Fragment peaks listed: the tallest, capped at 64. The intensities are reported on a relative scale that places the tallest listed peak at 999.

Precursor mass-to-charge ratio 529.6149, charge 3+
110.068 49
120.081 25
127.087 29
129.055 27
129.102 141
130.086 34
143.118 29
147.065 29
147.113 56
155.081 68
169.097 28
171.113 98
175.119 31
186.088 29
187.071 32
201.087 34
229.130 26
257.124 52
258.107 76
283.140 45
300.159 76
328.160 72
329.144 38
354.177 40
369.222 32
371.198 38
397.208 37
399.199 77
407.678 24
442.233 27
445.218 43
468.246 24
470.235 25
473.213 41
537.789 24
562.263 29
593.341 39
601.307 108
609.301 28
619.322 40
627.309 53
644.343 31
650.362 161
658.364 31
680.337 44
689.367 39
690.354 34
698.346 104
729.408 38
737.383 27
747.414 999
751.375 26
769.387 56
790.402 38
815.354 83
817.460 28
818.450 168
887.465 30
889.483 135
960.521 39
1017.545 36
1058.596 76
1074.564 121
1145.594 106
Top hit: LGEAAAGGAAAPGGGGFKK, probability 0.99
Modified residues: none
Elemental formula: C69H111N21O22
Calculated monoisotopic mass: 1585.8213 Da
Mass error: +1.0 ppm
Annotation:
| m/z | ion |
|---|---|
| 120.081 | immonium F |
| 127.087 | int(PG-CO) |
| 129.102 | y_1-H2O |
| 130.086 | y_1-NH3 |
| 143.118 | a_2 |
| 147.113 | y_1 |
| 155.081 | int(PG) |
| 169.097 | int(AP) |
| 171.113 | b_2 |
| 186.088 | int(AGG) |
| 187.071 | int(GE) |
| 201.087 | int(EA) |
| 257.124 | int(AAGG) |
| 258.107 | int(GEA) |
| 283.140 | int(APGG) |
| 300.159 | b_3 |
| 329.144 | int(GEAA) |
| 442.233 | b_5 |
| 473.213 | int(PGGGGF) |
| 537.789 | y_13++ |
| 593.341 | y_6 |
| 609.301 | b_8-H2O |
| 627.309 | b_8 |
| 644.343 | y_16++ |
| 650.362 | y_7 |
| 680.337 | b_9-H2O |
| 698.346 | b_9 |
| 737.383 | y_18++ |
| 747.414 | y_8 |
| 751.375 | b_10-H2O |
| 769.387 | b_10 |
| 818.450 | y_9 |
| 889.483 | y_10 |
| 960.521 | y_11 |
| 1017.545 | y_12 |
| 1074.564 | y_13 |
| 1145.594 | y_14 |

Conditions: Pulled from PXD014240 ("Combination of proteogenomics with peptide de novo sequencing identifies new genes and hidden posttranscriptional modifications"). organism=Sordaria macrospora. Proteins were cut into peptides with trypsin.